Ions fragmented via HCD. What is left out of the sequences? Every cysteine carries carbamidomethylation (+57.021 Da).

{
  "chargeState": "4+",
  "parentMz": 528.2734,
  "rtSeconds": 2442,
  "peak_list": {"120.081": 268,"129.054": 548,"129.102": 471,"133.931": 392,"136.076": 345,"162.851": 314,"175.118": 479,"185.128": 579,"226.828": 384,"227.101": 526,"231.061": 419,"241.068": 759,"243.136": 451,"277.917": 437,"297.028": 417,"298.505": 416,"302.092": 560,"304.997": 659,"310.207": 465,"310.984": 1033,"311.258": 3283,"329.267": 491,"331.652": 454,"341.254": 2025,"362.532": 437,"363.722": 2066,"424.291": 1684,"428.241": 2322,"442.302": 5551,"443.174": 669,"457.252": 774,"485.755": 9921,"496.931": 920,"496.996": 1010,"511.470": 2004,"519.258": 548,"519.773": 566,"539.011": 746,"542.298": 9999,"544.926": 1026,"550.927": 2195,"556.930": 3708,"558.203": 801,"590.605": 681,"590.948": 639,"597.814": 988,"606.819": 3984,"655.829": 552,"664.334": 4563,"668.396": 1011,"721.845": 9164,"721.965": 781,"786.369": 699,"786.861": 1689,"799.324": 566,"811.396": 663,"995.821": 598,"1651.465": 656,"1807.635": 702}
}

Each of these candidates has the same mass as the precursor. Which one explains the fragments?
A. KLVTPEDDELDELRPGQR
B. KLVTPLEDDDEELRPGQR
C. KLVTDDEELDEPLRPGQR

Answer: A
Matched b and y ions stand at 14 for A, 9 for B and 7 for C.

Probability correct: 0.99
Identified fragments: y1 = 175.118 | internal PE = 227.101 | internal DD = 231.061 | b3 = 341.254 | y6 2+ = 363.722 | b4-H2O = 424.291 | y7 2+ = 428.241 | b4 = 442.302 | internal TPED = 443.174 | y4 = 457.252 | y8 2+ = 485.755 | y9 2+ = 542.298 | y14 3+ = 556.930 | y10-H2O 2+ = 597.814 | y10 2+ = 606.819 | y11 2+ = 664.334 | b6 = 668.396 | y12 2+ = 721.845 | y13 2+ = 786.369